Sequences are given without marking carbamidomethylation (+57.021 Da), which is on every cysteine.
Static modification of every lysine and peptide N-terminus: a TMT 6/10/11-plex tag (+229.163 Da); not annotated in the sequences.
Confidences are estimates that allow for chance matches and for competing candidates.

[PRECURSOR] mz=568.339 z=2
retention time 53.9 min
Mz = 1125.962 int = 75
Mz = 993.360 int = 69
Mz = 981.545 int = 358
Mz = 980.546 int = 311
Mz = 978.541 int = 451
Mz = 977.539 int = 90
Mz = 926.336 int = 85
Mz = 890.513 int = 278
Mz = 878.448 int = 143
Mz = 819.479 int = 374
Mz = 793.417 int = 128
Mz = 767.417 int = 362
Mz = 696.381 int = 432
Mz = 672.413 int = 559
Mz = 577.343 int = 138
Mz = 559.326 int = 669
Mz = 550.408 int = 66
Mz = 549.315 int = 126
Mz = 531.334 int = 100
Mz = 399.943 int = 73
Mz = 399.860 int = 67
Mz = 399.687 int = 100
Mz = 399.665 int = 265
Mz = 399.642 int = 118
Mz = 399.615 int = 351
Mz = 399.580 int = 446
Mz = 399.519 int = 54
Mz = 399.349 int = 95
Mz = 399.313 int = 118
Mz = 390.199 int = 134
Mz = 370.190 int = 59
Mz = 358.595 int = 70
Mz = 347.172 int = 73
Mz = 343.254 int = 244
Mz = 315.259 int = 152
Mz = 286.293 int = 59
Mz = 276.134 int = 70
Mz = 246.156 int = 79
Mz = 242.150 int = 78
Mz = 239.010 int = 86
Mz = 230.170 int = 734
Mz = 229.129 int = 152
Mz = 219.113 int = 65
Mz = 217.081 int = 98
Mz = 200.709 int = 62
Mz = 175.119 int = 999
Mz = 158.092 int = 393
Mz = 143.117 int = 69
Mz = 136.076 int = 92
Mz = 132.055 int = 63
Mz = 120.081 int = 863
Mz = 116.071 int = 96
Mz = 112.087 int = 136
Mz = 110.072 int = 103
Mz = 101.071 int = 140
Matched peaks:
175.12  y1 +R
246.16  y2 +A
577.34  y5 +IFA
793.42  y7 +SE
343.25  b1 +L
559.33  b3 +SE
672.41  b4 +I
819.48  b5 +F
890.51  b6 +A
158.09  y1-17
229.13  y2-17
315.26  a1
531.33  a3
217.08  internal-SE
219.11  internal-FA
390.20  internal-EIF
112.09  R-17 immonium
120.08  F immonium
230.17  cleaved tag
Candidates: {"LSEIFAAR": "98%"}
Elemental formula: C49[13C]4H87N12[15N]O14; Calculated monoisotopic mass: 1134.6600 Da; Intensity explained: 54%; Backbone bonds with an ion: 6 of 7; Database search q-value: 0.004; Residues the ladder does not order: S2-E3

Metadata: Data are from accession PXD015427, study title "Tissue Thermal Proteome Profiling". In terms of species, the sample is from Rattus norvegicus. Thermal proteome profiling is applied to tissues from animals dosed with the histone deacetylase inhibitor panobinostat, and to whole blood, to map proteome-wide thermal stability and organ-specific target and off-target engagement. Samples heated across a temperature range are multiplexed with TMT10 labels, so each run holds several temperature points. Peptides were generated by digestion with trypsin. Mass spectrometer: Q Exactive. Fragmentation method: HCD.